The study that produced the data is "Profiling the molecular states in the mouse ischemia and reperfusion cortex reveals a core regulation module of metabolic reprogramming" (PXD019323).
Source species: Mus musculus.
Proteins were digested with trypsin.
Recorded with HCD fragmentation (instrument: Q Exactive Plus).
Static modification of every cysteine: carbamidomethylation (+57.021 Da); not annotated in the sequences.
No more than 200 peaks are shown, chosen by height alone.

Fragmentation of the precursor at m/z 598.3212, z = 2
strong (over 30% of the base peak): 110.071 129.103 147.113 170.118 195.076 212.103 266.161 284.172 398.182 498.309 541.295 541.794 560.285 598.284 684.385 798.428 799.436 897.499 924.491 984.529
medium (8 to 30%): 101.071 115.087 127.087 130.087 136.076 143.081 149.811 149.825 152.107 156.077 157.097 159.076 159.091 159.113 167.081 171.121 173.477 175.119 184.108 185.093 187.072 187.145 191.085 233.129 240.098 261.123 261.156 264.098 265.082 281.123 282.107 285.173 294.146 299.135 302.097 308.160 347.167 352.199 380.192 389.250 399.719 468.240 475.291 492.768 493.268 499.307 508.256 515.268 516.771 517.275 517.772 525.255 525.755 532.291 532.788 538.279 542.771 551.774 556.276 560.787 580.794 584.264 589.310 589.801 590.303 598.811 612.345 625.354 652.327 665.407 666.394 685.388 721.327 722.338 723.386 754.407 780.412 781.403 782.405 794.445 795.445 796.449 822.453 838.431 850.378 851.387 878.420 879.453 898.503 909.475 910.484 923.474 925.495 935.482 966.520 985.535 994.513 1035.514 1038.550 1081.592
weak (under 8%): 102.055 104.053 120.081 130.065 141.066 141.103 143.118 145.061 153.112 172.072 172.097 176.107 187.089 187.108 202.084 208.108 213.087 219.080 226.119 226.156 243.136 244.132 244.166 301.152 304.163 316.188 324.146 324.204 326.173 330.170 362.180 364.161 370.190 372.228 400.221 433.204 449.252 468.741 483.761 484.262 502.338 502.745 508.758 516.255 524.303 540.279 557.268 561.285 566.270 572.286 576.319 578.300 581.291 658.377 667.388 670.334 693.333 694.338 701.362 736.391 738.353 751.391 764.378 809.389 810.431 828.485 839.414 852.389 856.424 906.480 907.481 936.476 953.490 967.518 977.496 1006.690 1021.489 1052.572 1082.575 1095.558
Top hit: NPSVNWK[+86.0368]HK [90%]
Precursor mass error: +11.1 ppm | Matched intensity: 43% | Bonds covered: 8 of 8 | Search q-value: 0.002 | Precursor neutral mass: 1194.628 Da | Order not fixed by the main ion series: none
Interpreted peaks:
* 147.113 = y1
* 284.172 = y2
* 498.309 = y3
* 684.385 = y4
* 798.428 = y5
* 399.719 = y5 2+
* 897.499 = y6
* 449.252 = y6 2+
* 984.529 = y7
* 492.768 = y7 2+
* 1081.592 = y8
* 541.295 = y8 2+
* 212.103 = b2
* 299.135 = b3
* 129.103 = y1-H2O
* 130.087 = y1-NH3
* 266.161 = y2-H2O
* 781.403 = y5-NH3
* 966.520 = y7-H2O
* 483.761 = y7-H2O 2+
* 532.291 = y8-H2O 2+
* 195.076 = b2-NH3
* 281.123 = b3-H2O
* 282.107 = b3-NH3
* 380.192 = b4-H2O
* 516.255 = b8-H2O 2+
* 184.108 = a2
* 589.310 = p-H2O 2+
* 589.801 = p-NH3 2+
* 157.097 = internal PS-CO
* 159.113 = internal SV-CO
* 167.081 = internal PS-H2O
* 185.093 = internal PS
* 187.108 = internal SV
* 301.152 = internal SVN
* 324.204 = internal K[+86.0368]H-CO
* 352.199 = internal K[+86.0368]H
* 538.279 = internal WK[+86.0368]H
* 110.071 = H immonium
* 159.091 = W immonium
* 285.173 = y2 iso1
* 400.221 = y5 2+ iso1
* 484.262 = y7-H2O 2+ iso1
* 493.268 = y7 2+ iso1
* 532.788 = y8-H2O 2+ iso1
* 541.794 = y8 2+ iso1
* 590.303 = p-NH3 2+ iso1
* 685.388 = y4 iso1
* 782.405 = y5-NH3 iso1
* 799.436 = y5 iso1
* 898.503 = y6 iso1
* 967.518 = y7-H2O iso1
* 985.535 = y7 iso1